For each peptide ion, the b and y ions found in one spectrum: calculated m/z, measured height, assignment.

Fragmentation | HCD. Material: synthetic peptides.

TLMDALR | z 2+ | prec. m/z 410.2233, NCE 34
175.119	31.1 y1
215.139	7.3 b2
288.203	2.7 y2
346.180	1.8 b3
359.240	4.6 y3
474.267	100.0 y4

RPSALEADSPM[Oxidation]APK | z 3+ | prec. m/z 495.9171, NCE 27
147.113	5.0 y1
244.166	14.0 y2
254.161	4.0 b2
263.161	9.0 b5^2+
280.149	27.0 y5^2+
315.203	8.0 y3
323.665	17.0 y6^2+
327.682	25.0 b6^2+
363.201	16.0 b7^2+
412.230	58.0 b4
416.697	3.0 y8^2+
420.714	11.0 b8^2+
462.238	5.0 y4
464.230	6.0 b9^2+
525.314	76.0 b5
559.291	65.0 y5
586.274	3.0 b11^2+
646.323	43.0 y6
654.357	100.0 b6
725.394	18.0 b7
761.350	48.0 y7
832.387	30.0 y8
840.421	25.0 b8
927.453	9.0 b9
961.430	8.0 y9

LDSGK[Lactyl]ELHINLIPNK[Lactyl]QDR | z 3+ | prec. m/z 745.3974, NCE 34
175.119	11.7 y1
229.118	14.3 b2
290.146	1.3 y2
316.150	1.9 b3
415.212	13.1 y6^2+
418.204	1.6 y3
471.754	0.7 y7^2+
476.740	1.1 b8^2+
533.282	1.5 b9^2+
573.288	0.9 b5
585.317	0.5 y9^2+
590.304	5.8 b10^2+
618.321	2.8 y4
646.846	2.2 b11^2+
702.330	1.6 b6
710.389	3.0 y11^2+
732.363	6.1 y5
766.931	0.8 y12^2+
815.415	1.1 b7
829.416	100.0 y6
931.510	0.9 y14^2+
942.500	9.3 y7
952.473	9.8 b8
960.021	2.4 y15^2+
1003.537	7.3 y16^2+
1055.584	4.3 y8
1061.050	4.6 y17^2+
1065.557	5.5 b9
1169.627	14.5 y9
1179.600	9.7 b10
1282.711	9.2 y10
1292.684	10.2 b11
1405.769	1.9 b12
1419.770	4.7 y11
1532.854	0.6 y12

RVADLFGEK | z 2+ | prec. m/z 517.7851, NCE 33
147.113	67.0 y1
256.177	2.0 b2
276.155	13.0 y2
327.214	6.0 b3
333.177	43.0 y3
380.211	4.0 b7^2+
442.241	100.0 b4
480.245	15.0 y4
555.325	85.0 b5
593.329	20.0 y5
702.393	37.0 b6
708.356	4.0 y6
759.415	71.0 b7
779.393	8.0 y7
878.462	7.0 y8
888.457	65.0 b8

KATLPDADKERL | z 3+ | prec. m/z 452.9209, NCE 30
200.139	5.0 b2
256.166	1.0 b5^2+
273.174	8.0 y4^2+
288.203	4.0 y2
330.687	7.0 y5^2+
366.206	33.0 y6^2+
414.271	12.0 b4
417.246	15.0 y3
423.719	4.0 y7^2+
472.246	100.0 y8^2+
528.788	19.0 y9^2+
545.341	17.0 y4
579.312	16.0 y10^2+
614.830	31.0 y11^2+
626.351	14.0 b6
660.367	14.0 y5
697.388	2.0 b7
731.405	13.0 y6
812.415	3.0 b8
846.432	10.0 y7
943.484	36.0 y8
1056.568	2.0 y9

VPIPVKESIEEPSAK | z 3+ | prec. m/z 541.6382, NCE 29
147.113	1.0 y1
197.128	15.0 b2
310.213	3.0 b3
402.235	9.0 y4
531.277	3.0 y5
559.290	14.0 y10^2+
608.825	3.0 y11^2+
657.351	100.0 y12^2+
660.320	7.0 y6
713.893	14.0 y13^2+
762.419	7.0 y14^2+
773.404	2.0 y7
860.436	6.0 y8
989.479	7.0 y9
1117.573	5.0 y10
1216.642	1.0 y11
1313.695	2.0 y12

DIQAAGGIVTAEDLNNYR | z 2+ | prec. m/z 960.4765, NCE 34
175.119	32.9 y1
229.118	27.0 b2
338.182	9.8 y2
357.177	63.5 b3
428.214	35.1 b4
452.225	8.2 y3
499.251	8.2 b5
566.268	12.5 y4
613.294	23.5 b7
679.352	48.3 y5
726.378	7.3 b8
794.379	19.3 y6
923.422	26.2 y7
994.459	31.2 y8
1095.506	70.3 y9
1194.575	100.0 y10
1307.659	18.1 y11
1364.680	32.3 y12
1421.702	97.9 y13
1492.739	43.7 y14
1563.776	27.0 y15

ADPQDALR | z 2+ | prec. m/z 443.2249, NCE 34
175.119	32.1 y1
187.071	15.7 b2
284.124	0.4 b3
288.203	4.9 y2
301.666	1.3 y5^2+
350.193	87.8 y6^2+
359.240	38.9 y3
407.706	0.7 y7^2+
412.183	6.0 b4
474.267	79.4 y4
602.326	100.0 y5
699.378	82.6 y6
814.405	1.1 y7

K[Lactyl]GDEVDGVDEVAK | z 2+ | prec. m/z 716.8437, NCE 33
147.113	20.5 y1
218.150	38.7 y2
258.145	45.2 b2
317.218	21.2 y3
373.172	93.1 b3
446.261	22.2 y4
494.217	3.0 b9^2+
502.214	50.0 b4
561.288	32.2 y5
601.283	10.9 b5
660.356	7.6 y6
716.310	12.9 b6
717.378	48.6 y7
773.331	4.9 b7
832.405	100.0 y8
872.400	4.1 b8
931.473	54.4 y9
987.427	7.8 b9
1060.516	25.2 y10
1116.469	7.7 b10
1175.543	37.3 y11
1215.538	5.8 b11
1232.564	58.3 y12

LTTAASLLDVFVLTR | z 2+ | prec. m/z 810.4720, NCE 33
175.119	21.9 y1
215.139	14.6 b2
276.167	5.3 y2
387.224	5.1 b4
389.251	11.0 y3
488.319	8.5 y4
545.293	6.2 b6
635.388	19.9 y5
658.377	3.7 b7
734.456	41.3 y6
849.483	54.9 y7
962.567	86.5 y8
1075.651	37.2 y9
1162.683	100.0 y10
1233.720	56.7 y11
1304.757	28.7 y12
1405.805	18.7 y13